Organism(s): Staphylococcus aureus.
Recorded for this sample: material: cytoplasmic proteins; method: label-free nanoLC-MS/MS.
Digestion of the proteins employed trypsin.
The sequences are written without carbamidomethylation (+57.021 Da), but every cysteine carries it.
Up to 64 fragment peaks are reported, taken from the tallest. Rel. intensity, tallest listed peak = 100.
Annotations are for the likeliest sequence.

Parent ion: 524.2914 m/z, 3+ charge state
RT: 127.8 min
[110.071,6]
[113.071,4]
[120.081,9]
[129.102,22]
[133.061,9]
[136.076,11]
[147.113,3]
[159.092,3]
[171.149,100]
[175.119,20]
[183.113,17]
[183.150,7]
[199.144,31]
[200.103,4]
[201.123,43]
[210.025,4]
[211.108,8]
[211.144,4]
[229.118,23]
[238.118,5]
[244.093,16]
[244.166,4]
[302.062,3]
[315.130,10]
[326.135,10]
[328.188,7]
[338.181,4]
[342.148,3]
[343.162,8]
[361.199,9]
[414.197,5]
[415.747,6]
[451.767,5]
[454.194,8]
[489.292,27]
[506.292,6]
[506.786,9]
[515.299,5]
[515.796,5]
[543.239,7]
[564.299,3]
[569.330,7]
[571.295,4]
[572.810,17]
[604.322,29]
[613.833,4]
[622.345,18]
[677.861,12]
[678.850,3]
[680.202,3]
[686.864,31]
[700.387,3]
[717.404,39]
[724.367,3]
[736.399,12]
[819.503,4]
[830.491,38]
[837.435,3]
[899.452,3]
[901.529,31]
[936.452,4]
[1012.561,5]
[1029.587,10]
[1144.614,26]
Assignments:
y1 +R: 175.12
y2 +W: 361.20
y3 +K: 489.29
y4 +D: 604.32
y5 +L: 717.40
y6 +L: 830.49
y6++: 415.75
y7 +A: 901.53
y8 +Q: 1029.59
y8++: 515.30
y9 +D: 1144.61
y9++: 572.81
y10++ +V: 622.35
y11++ +E: 686.86
y12++ +V: 736.40
b2 +VV: 199.14
b3 +E: 328.19
y8-NH3: 1012.56
y8-H2O++: 506.29
y8-NH3++: 506.79
y9-NH3++: 564.30
y10-NH3++: 613.83
y11-H2O++: 677.86
b8-NH3: 837.44
a2: 171.15
internal QA: 200.10
internal VE-CO: 201.12
internal VE-H2O: 211.11
internal VE: 229.12
internal DQ: 244.09
internal DQA: 315.13
internal VDQ: 343.16
internal VDQA: 414.20
imm(W): 159.09
y8++ M+1: 515.80
Call: VVEVDQALLDKWR
Confidence: confident
Modifications: none
Monoisotopic mass: 1569.8515 Da